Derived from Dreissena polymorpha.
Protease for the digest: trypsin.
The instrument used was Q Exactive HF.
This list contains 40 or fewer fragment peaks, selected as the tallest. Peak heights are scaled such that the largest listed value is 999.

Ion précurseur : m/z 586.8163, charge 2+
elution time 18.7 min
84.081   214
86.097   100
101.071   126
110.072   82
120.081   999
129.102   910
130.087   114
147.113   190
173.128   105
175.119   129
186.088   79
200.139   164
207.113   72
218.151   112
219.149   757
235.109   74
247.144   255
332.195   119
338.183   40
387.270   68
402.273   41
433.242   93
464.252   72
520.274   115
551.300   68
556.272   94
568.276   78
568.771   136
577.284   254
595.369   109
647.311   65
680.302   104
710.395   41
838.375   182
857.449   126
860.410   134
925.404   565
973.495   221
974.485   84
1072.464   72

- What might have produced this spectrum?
  AKLDNNDALAK
Confidence: almost certain
Other candidates: nothing close

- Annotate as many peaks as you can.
  y1-H2O 129.10
y9 973.50
imm. K-NH3 84.08
y1 147.11
b2 200.14
y8 860.41
y1-NH3 130.09
y2 218.15
imm. L/I 86.10
y10 2+ 551.30
y4 402.27

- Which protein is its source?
  Isocitrate dehydrogenase [NADP] (DPMN_100112, A0A9D4R7W7), residues 332 to 342.

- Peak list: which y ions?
  y1, y2, y4, y8, y9 and y10.

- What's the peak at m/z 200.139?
  Peak m/z 200.139 -> b2: the first 2 residues (AK), charge 1+.